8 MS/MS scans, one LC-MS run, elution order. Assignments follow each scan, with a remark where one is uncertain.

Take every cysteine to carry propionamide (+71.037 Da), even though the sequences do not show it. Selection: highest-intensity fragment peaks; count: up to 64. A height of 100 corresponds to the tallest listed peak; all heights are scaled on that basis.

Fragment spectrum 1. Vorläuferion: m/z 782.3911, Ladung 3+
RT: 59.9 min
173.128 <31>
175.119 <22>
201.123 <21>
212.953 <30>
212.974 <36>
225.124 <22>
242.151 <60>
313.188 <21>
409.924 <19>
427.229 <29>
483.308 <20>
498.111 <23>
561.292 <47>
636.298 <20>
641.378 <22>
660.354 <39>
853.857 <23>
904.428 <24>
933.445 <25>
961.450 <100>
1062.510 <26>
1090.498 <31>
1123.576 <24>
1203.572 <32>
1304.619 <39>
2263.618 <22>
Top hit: IQANPSQSTLTLEGEDVGELDK as its M+1 isotope 90%
Chemical formula: C98H162N26O40 | Protein match: Calsyntenin-1 (CLSTN1, F1MD95)
Ion assignments: 961.450 is y9, 242.151 is b2, 561.292 is y5, 1304.619 is y12, 660.354 is y6, 1203.572 is y11, 1090.498 is y10, 427.229 is b4, 1123.576 is b11-H2O, 904.428 is y8, 225.124 is b2-NH3, 313.188 is b3

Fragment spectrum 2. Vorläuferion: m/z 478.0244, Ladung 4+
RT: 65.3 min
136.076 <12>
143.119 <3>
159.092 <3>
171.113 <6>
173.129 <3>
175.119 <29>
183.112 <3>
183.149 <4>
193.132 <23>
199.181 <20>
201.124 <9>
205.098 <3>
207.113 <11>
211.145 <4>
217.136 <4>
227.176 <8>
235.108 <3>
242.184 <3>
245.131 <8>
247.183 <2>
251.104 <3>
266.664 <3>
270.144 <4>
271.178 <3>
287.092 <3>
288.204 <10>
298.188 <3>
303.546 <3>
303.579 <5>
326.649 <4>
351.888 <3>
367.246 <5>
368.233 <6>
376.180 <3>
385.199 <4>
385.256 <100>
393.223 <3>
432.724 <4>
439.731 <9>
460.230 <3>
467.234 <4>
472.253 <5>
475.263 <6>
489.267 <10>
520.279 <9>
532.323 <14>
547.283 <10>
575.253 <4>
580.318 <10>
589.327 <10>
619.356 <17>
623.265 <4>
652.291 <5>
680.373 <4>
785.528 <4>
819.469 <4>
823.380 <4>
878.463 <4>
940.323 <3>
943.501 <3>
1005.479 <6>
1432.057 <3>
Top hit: IIKPCN[+0.9840]HVLSLSFPIR 95%
Chemical formula: C88H145N23O22S | Protein match: Glutamate dehydrogenase 1, mitochondrial (GLUD1, P00366)
Ion assignments: 385.256 is y3, 175.119 is y1, 193.132 is y3++, 199.181 is a2, 619.356 is y5, 532.323 is y4, 207.113 is internal SF-CO, 288.204 is y2, 580.318 is b10-H2O++, 589.327 is b10++, 489.267 is b8++, 439.731 is b7++, 201.124 is internal LS, 227.176 is b2, 368.233 is y3-NH3, 367.246 is y3-H2O, 623.265 is internal PCN[+0.9840]HV, 183.149 is internal PI-CO, 819.469 is y7, 211.145 is internal PI, 680.373 is b12-H2O++, 878.463 is b7, 271.178 is y2-NH3, 173.129 is internal LS-CO, 242.184 is internal IK, 183.112 is internal LS-H2O, 393.223 is b10+++, 266.664 is y4++, 235.108 is internal SF

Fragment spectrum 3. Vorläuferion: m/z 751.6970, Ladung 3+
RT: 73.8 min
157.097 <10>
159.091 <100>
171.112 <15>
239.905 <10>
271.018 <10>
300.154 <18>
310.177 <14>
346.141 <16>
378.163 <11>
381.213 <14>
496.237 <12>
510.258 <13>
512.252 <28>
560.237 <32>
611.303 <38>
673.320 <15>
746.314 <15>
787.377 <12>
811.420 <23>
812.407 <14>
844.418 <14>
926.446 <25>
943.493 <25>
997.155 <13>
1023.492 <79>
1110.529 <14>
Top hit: AVWPTM[+15.9949]VDINSPDSLTEAYK 75%; AVW[+15.9949]PTMVDINSPDSLTEAYK 10%; another sequence or form 15%
Protein match: Peroxisomal acyl-coenzyme A oxidase 1 (ACOX1, Q3SZP5)
Ion assignments for the leading candidate: 159.091 is Imm-W, 1023.492 is y9, 611.303 is y5, 560.237 is internal PTM[+15.9949]VD, 512.252 is y9++, 926.446 is y8, 811.420 is y7, 346.141 is internal PTM[+15.9949], 171.112 is b2, 673.320 is internal PTM[+15.9949]VDI, 1110.529 is y10, 310.177 is y2, 381.213 is y3, 510.258 is y4

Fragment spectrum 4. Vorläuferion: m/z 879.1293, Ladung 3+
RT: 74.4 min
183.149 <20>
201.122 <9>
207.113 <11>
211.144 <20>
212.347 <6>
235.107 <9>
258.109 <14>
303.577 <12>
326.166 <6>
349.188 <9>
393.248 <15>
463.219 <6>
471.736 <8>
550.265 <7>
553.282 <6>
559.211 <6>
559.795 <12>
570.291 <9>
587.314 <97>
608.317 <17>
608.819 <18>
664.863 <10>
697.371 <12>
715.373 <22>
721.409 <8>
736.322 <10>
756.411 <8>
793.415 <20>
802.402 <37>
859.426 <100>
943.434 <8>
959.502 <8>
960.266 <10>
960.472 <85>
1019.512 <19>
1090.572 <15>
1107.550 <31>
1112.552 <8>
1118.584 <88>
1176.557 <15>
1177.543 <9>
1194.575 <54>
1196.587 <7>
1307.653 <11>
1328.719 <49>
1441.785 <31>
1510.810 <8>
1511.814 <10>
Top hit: VGEALVSHPEVPLISFTGSQPTAE[+14.0157]R 85%; another sequence or form 15%
Chemical formula: C117H187N31O38 | Protein match: 2-aminomuconic semialdehyde dehydrogenase (ALDH8A1, Q0P5F9)
Ion assignments: 859.426 is y8, 587.314 is y5, 1118.584 is b11, 960.472 is y9, 1194.575 is y11, 1328.719 is b13, 802.402 is y7, 1107.550 is y10, 1441.785 is b14, 715.373 is y6, 211.144 is internal PL, 793.415 is b8, 183.149 is internal PL-CO, 1019.512 is b10, 608.819 is b12++ M+1, 608.317 is b12++, 1176.557 is y11-H2O, 258.109 is internal GEA, 559.795 is b11++, 207.113 is internal SF-CO, 1307.653 is y12, 664.863 is b13++, 1511.814 is b15-H2O M+1, 570.291 is y5-NH3, 201.122 is internal IS, 1177.543 is y11-NH3, 349.188 is y6-H2O++, 235.107 is internal SF, 471.736 is y9-H2O++, 1510.810 is b15-H2O, 721.409 is b14++

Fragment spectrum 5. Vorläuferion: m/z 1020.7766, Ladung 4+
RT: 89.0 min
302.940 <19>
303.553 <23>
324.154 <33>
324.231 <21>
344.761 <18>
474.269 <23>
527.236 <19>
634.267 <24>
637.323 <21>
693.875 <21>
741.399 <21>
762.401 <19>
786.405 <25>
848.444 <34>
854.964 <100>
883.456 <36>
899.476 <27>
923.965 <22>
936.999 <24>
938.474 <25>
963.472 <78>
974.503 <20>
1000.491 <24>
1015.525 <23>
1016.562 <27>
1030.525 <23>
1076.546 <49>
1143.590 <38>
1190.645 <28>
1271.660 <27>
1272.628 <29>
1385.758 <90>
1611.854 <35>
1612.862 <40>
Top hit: QDLTQSLIMIQPILYAYSFSGPPEPVLLDSSSILADR as its M+2 isotope 80%; QDLTQSLIMIQ[+0.9840]PILYAYSFSGPPEPVLLDSSSILADR as its M+1 isotope 5%
Protein match: Protein transport protein Sec23A (SEC23A, A2VDL8)
Ion assignments for the leading candidate: 854.964 is y16++, 1385.758 is y13, 963.472 is y9, 1076.546 is y10, 1612.862 is y15 M+1, 1143.590 is b10, 883.456 is y17++, 1611.854 is y15, 848.444 is y8, 324.154 is internal PPE, 899.476 is b8, 1271.660 is b11, 786.405 is b7, 1030.525 is b9, 474.269 is y4

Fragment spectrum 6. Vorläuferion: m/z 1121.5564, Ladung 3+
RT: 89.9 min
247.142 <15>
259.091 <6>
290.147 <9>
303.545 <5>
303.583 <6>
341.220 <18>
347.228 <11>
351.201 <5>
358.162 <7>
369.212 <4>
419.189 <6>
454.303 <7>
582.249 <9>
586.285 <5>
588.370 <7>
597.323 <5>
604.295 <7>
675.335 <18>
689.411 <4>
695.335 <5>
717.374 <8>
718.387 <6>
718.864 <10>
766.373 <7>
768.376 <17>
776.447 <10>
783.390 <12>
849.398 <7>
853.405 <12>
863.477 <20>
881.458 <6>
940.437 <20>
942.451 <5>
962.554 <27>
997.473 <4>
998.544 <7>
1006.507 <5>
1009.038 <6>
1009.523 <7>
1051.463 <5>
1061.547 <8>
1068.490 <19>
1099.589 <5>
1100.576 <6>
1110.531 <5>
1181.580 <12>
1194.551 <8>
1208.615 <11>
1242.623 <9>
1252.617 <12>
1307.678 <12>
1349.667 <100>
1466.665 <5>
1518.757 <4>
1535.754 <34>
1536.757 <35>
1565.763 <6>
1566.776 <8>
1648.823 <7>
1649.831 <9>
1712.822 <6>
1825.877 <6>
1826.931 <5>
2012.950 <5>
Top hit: VFIEDISKEFVEEFIWPAIQSSALYEDR as its M+2 isotope 99%
Chemical formula: C157H230N34O48
Ion assignments: 1349.667 is y12, 1536.757 is y13 M+1, 1535.754 is y13, 940.437 is y8, 1068.490 is y9, 675.335 is y12++, 768.376 is y13++, 247.142 is b2, 1307.678 is b11, 853.405 is y7, 783.390 is b13++, 1181.580 is y10, 1252.617 is y11, 1208.615 is b10, 718.864 is b12++, 290.147 is y2, 582.249 is y4, 1649.831 is y14 M+1, 1061.547 is b9, 717.374 is b6, 1566.776 is b13 M+1, 604.295 is b5, 766.373 is y6, 1648.823 is y14, 358.162 is internal IED, 1565.763 is b13, 1712.822 is b14, 259.091 is internal EE, 419.189 is y3, 1006.507 is b16++, 695.335 is y5, 1051.463 is y9-NH3, 586.285 is b5-H2O

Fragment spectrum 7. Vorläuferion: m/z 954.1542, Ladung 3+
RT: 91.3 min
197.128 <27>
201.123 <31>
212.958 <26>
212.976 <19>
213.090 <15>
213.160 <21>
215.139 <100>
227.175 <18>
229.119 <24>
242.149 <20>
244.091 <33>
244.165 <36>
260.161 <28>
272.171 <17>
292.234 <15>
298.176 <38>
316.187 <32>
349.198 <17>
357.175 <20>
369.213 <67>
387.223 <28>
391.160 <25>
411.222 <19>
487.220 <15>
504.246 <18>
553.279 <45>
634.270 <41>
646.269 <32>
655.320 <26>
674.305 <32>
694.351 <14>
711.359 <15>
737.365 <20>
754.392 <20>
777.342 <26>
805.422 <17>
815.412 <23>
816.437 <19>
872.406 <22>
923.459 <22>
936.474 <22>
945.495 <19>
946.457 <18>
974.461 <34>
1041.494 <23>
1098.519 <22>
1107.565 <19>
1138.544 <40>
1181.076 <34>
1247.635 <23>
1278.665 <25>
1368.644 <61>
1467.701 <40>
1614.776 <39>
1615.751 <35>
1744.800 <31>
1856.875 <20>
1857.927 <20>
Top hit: TITAIFDQLLEFVTEGSHFVEATYK as its M+1 isotope 85%; another sequence or form 15%
Chemical formula: C133H199N29O41 | Protein match: Mitofusin 1 (MFN1, F1MPL1)
Ion assignments: 215.139 is b2, 369.213 is b4-H2O, 1368.644 is y12, 1467.701 is y13, 1138.544 is y10, 1614.776 is y14, 298.176 is b3-H2O, 1181.076 is b21-NH3++, 316.187 is b3, 387.223 is b4, 197.128 is b2-H2O, 391.160 is internal FDQ, 872.406 is y15++, 1098.519 is y19-NH3++, 357.175 is internal DQL, 1856.875 is y16, 411.222 is y3, 504.246 is internal IFDQ

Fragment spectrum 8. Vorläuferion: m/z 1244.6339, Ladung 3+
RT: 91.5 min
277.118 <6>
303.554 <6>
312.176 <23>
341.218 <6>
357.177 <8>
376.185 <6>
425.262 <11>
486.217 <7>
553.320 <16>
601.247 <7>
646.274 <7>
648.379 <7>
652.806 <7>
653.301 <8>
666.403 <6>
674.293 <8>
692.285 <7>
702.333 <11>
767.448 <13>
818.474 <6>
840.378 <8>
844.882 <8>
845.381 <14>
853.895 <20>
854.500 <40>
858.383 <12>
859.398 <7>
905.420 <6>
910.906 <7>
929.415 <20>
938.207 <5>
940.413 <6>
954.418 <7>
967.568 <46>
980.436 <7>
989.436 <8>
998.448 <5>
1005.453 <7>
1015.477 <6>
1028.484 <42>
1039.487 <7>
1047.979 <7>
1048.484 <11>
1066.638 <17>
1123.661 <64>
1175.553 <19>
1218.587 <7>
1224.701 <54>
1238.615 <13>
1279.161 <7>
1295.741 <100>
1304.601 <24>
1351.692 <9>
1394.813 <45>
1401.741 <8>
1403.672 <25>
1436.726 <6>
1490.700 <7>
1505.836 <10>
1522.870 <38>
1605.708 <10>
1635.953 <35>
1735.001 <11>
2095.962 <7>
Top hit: DLQEDKEAVFEVSDTMSAVLQVATGVISTLQIHR as its M+2 isotope 99%
Chemical formula: C161H265N43O56S | Protein match: Argininosuccinate lyase (ASL, Q3SZJ0)
Ion assignments: 1295.741 is y12, 1123.661 is y10, 1224.701 is y11, 967.568 is y8, 1394.813 is y13, 1028.484 is b9, 1522.870 is y14, 1635.953 is y15, 1403.672 is b12, 1304.601 is b11, 312.176 is y2, 929.415 is b8, 853.895 is b15++, 1175.553 is b10, 1066.638 is y9, 553.320 is y4, 845.381 is b15-NH3++, 767.448 is y6, 858.383 is b7, 1735.001 is y16, 425.262 is y3, 1048.484 is b19++ M+1, 702.333 is b12++, 1605.708 is b14, 1505.836 is y14-NH3, 1351.692 is y25++, 357.177 is b3, 989.436 is b18-H2O++, 844.882 is b15-H2O++, 840.378 is b7-H2O, 653.301 is b11++ M+1, 954.418 is b17-NH3++, 910.906 is b16-NH3++, 486.217 is b4, 601.247 is b5, 1490.700 is b13, 652.806 is b11++, 648.379 is y12++, 1047.979 is b19++, 341.218 is internal VLQ, 666.403 is y5, 277.118 is internal FE, 818.474 is y15++, 376.185 is internal VFE, 998.448 is b18++

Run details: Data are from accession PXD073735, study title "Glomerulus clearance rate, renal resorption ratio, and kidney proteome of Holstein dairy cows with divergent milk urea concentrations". Taxonomy: Bos taurus. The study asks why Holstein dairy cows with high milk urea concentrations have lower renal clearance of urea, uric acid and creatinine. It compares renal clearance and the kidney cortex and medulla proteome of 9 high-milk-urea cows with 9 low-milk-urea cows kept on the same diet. Conditions of this sample: strain: German Holstein; material: kidney cortex and medulla; medium: total mixed ration, 15% crude protein. The digesting enzyme was trypsin. The instrument used was Q Exactive HF.